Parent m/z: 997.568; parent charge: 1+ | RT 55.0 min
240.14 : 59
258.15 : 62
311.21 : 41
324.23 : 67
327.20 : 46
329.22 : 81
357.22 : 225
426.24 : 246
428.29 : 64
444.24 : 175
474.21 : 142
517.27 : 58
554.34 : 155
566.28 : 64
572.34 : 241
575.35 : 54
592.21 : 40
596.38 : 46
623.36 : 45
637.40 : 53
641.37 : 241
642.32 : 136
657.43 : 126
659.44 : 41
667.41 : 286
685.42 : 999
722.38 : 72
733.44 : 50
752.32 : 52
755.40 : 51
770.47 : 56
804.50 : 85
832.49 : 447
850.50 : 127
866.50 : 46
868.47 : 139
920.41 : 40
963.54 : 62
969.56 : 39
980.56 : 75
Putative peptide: ASVVSKLFF
Estimated probability: 99%
Modifications: none
Molecular formula: C49H76N10O12
Cleavages seen: 6 of 8
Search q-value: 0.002
Source protein: Cystic fibrosis transmembrane conductance regulator (CFTR, P13569)
Protein positions: 9-17
Precursor neutral mass: 996.561 Da
Residues whose order the peaks leave open: A1-V3
Fragment matches: b3 (258.15); a4 (329.22); b4 (357.22); y3 (426.24); int VSKL (428.29); b5 (444.24); y4 (554.34); b6 (572.34); y5-18 (623.36); y5 (641.37); a7 (657.43); b7-18 (667.41); b7 (685.42); a8 (804.50); b8 (832.49); precursor-17 (980.56)

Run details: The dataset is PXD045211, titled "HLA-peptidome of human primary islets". The sample originates from Homo sapiens. Enzyme: none (no digestion step). MS/MS acquired on timsTOF SCP.